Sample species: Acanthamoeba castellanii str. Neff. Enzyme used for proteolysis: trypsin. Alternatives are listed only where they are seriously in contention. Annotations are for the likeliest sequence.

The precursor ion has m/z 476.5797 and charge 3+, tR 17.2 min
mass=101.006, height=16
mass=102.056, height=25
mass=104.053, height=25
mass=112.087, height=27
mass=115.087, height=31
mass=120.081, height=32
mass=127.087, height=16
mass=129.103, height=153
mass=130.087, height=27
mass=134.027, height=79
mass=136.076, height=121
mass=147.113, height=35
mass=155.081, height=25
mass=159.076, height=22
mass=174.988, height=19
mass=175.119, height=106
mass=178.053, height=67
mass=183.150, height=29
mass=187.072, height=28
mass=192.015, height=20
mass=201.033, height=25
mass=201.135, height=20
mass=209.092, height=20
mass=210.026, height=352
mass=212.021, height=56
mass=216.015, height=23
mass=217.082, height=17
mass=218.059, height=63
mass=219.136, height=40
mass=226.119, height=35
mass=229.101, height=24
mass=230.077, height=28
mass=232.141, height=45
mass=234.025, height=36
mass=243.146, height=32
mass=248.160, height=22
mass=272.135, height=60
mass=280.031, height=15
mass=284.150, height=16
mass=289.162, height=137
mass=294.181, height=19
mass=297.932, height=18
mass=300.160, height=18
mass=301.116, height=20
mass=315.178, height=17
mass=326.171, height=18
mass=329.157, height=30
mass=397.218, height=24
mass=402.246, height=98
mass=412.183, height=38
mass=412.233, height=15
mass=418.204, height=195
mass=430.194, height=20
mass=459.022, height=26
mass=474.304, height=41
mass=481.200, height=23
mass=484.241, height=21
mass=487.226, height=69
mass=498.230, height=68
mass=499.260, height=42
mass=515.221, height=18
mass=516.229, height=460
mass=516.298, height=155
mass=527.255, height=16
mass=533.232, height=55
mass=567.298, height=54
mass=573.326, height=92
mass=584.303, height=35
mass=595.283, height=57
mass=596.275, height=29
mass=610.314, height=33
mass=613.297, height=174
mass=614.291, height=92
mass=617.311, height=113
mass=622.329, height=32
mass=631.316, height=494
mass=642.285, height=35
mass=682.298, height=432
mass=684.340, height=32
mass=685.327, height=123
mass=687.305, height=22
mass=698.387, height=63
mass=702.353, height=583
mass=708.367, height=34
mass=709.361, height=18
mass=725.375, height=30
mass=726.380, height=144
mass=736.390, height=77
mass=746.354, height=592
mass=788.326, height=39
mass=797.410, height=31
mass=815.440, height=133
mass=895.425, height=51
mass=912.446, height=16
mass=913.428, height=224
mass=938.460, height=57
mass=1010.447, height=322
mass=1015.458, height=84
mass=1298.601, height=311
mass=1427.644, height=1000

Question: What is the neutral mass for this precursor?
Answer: 1426.717 Da, where the mass equals 3 times (m/z − 1.00728).

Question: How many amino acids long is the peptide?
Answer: 13 residues in total.

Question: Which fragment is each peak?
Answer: 102.056 imm. E | 112.087 imm. R-NH3 | 175.119 y1 | 226.119 b2-NH3 | 243.146 b2 | 272.135 y2-NH3 | 289.162 y2 | 301.116 internal ADN | 402.246 y3 | 498.230 b5-H2O | 499.260 y4-NH3 | 595.283 b6-H2O | 613.297 b6 | 614.291 y5-NH3 | 631.316 y5 | 684.340 y6-H2O | 685.327 y6-NH3 | 698.387 a7 | 702.353 y6 | 708.367 b7-H2O | 726.380 b7 | 797.410 b8 | 815.440 y7 | 895.425 b9-NH3 | 912.446 b9

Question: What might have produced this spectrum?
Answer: NKSEGPLADNINR, 98%

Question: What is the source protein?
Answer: 60S ribosomal protein L13 (ACA1_059460, L8GVI2), residues 103 to 115.